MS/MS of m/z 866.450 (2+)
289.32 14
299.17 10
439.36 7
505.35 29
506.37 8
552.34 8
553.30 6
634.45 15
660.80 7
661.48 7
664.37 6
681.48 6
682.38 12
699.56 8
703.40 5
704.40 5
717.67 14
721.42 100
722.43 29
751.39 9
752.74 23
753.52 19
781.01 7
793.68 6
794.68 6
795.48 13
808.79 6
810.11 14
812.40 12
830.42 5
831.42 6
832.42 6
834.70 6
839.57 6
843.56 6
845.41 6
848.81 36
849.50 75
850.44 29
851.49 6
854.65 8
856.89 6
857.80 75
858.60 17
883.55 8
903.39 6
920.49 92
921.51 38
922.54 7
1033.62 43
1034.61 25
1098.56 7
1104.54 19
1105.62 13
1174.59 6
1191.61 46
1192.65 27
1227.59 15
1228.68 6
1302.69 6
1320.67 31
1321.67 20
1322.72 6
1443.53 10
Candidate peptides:
1. LNAIESAIAKSESENR, 0.99
Modified residues: none
Elemental formula: C71H122N22O28
Matched intensity: 78%
Cleavages seen: 12 of 15
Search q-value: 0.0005
Observed mass: 1730.885 Da
Ion assignments:
289.32  y2
299.17  b3
505.35  y4
506.37  y4 iso1
634.45  y5
681.48  b7-H2O
682.38  b7-NH3
699.56  b7
703.40  y6-H2O
717.67  y13 2+
721.42  y6
722.43  y6 iso1
795.48  b8-NH3
810.11  y15 2+
812.40  b8
831.42  y7-H2O
849.50  y7
850.44  y7 iso1
857.80  prec-H2O 2+
883.55  b9
903.39  y8-NH3
920.49  y8
921.51  y8 iso1
1033.62  y9
1034.61  y9 iso1
1098.56  b11
1104.54  y10
1105.62  y10 iso1
1174.59  y11-NH3
1191.61  y11
1192.65  y11 iso1
1227.59  b12
1228.68  b12 iso1
1302.69  y12-H2O
1320.67  y12
1321.67  y12 iso1

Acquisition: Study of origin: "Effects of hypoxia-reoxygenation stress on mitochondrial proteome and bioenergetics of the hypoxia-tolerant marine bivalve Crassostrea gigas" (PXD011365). The sample was obtained from Magallana gigas. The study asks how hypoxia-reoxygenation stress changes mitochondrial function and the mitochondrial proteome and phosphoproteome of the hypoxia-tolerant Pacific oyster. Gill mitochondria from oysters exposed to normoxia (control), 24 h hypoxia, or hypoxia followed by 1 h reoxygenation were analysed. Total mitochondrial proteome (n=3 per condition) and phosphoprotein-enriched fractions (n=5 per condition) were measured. The sample: material: gill mitochondria. For digestion, trypsin was used. How were the ions fragmented? By CID. MS2 resolution: low (0.5 m/z tolerance).